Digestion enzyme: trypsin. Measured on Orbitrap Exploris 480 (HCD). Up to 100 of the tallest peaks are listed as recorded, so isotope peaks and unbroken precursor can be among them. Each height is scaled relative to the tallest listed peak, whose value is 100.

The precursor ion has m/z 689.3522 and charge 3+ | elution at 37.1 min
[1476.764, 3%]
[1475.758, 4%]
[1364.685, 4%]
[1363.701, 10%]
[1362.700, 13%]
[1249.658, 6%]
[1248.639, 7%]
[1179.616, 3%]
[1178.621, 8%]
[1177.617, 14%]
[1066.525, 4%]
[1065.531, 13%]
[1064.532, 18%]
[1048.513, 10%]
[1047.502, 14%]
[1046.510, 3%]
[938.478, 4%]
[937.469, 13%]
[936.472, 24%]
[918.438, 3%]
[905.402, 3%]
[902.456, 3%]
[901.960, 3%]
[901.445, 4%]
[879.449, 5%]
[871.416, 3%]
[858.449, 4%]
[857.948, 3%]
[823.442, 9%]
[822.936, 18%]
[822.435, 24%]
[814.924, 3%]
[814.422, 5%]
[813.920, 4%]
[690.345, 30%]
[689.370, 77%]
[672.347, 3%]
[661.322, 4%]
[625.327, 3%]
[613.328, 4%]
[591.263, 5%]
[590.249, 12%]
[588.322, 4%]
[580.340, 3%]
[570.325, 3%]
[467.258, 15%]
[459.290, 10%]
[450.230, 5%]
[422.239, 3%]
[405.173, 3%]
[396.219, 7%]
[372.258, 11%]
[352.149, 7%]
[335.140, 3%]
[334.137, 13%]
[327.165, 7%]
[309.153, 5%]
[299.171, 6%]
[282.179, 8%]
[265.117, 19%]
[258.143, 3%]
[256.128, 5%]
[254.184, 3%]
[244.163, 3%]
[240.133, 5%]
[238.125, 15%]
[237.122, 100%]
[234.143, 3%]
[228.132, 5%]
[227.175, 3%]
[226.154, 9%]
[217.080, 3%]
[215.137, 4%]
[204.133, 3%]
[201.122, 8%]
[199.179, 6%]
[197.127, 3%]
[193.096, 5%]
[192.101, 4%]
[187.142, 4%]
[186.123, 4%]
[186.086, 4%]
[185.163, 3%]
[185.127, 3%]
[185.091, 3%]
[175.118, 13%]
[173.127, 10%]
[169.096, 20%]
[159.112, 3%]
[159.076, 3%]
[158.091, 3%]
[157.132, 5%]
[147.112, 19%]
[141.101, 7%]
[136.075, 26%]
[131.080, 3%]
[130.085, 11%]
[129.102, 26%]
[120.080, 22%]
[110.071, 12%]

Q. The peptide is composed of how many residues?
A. A total of 20 residues.

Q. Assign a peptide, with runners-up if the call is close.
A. TYSAPAINAIQGGSFESPKK
Estimated probability: 99%

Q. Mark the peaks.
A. 120.080 imm(F), 129.102 y1-H2O, 130.085 y1-NH3, 131.080 int(SA-CO), 136.075 imm(Y), 141.101 int(AP-CO), 147.112 y1, 157.132 int(AI-CO), 158.091 int(NA-CO), 159.076 int(SA), 169.096 int(AP), 185.091 int(SP), 185.127 int(AI), 186.086 int(NA), 217.080 int(ES), 226.154 int(PK), 228.132 int(IN), 237.122 a2, 238.125 a2 isotope, 240.133 int(APA), 256.128 int(SAP), 265.117 b2, 282.179 int(PAI), 299.171 int(AIN), 327.165 int(SAPA), 334.137 b3-H2O, 335.140 b3-H2O isotope, 352.149 b3, 372.258 y3, 396.219 int(PAIN), 405.173 b4-H2O, 459.290 y4, 467.258 int(PAINA), 570.325 y5-H2O, 580.340 int(PAINAI), 588.322 y5, 591.263 b6, 813.920 y16-NH3^2+, 814.422 y16-NH3^2+ isotope, 814.924 y16-NH3^2+ 2nd isotope, 822.435 y7, 823.442 y7 isotope, 857.948 y17^2+, 858.449 y17^2+ isotope, 871.416 b9-H2O, 879.449 y8, 936.472 y9, 937.469 y9 isotope, 938.478 y9 2nd isotope, 1046.510 y10-H2O, 1047.502 y10-NH3, 1048.513 y10-NH3 isotope, 1064.532 y10, 1065.531 y10 isotope, 1177.617 y11, 1178.621 y11 isotope, 1179.616 y11 2nd isotope, 1248.639 y12, 1362.700 y13, 1363.701 y13 isotope, 1475.758 y14, 1476.764 y14 isotope

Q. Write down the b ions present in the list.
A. b2, b3 and b6.

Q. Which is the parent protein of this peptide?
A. Oxysterol-binding protein-related protein 3 (OSBPL3, Q9H4L5), residues 249 to 268.

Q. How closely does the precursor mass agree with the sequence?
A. Taking 689.3566 as the calculated m/z, the error equals -6.4 ppm.

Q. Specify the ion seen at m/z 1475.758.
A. The signal at m/z 1475.758 corresponds to y14, namely the last 14 residues (INAIQGGSFESPKK), charge 1+.